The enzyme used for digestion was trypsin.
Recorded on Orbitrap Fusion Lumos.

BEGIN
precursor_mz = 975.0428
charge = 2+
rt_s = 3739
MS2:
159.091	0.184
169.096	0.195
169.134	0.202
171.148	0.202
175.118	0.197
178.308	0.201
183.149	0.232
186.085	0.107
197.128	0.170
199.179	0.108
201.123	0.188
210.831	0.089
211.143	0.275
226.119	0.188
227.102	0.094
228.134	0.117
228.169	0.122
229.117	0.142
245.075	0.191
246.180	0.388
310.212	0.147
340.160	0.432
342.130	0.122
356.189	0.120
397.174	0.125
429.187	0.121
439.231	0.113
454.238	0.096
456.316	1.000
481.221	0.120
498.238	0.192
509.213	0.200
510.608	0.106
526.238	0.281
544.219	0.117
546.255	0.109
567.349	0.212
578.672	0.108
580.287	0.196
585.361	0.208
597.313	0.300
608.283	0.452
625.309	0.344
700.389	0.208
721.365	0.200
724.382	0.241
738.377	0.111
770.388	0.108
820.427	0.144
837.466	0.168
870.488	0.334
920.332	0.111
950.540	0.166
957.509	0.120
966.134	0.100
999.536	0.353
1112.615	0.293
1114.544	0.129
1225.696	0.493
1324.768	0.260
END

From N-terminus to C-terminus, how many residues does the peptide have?
Number of residues: 18.

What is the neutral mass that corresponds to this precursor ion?
Mass (neutral) 1948.071 Da, computed as (m/z − 1.00728) × 2.

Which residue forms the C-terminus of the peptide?
Lysine, i.e. K.

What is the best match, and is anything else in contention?
* VPAGNWVLIEGIDEPIVK, 0.99

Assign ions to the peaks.
y2: 246.180
y4: 456.316
y5: 585.361
y6: 700.389
y8: 870.488
y9: 999.536
y10: 1112.615
y11: 1225.696
y12: 1324.768
b2: 197.128
b5: 439.231
b6: 625.309
b7: 724.382
b8: 837.466
b9: 950.540
y2-H2O: 228.169
y5-H2O: 567.349
b6-NH3: 608.283
b8-NH3: 820.427
a2: 169.134
a6: 597.313
internal PA: 169.096
internal PI-CO: 183.149
internal ID-CO: 201.123
internal PI: 211.143
internal PAG: 226.119
internal EP: 227.102
internal ID: 229.117
internal DE: 245.075
internal PIV: 310.212
internal PAGN: 340.160
internal DEP: 342.130
internal AGNW: 429.187
internal PAGNW: 526.238
imm W: 159.091

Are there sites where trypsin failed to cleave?
There are none.

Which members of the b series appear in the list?
b2, b5, b6, b7, b8 and b9.

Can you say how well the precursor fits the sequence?
theoretical_mz=975.0408; error=+2.1 ppm.

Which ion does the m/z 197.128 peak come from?
The peak at m/z 197.128 is the ion b2, which here means the first 2 residues (VP), charge 1+.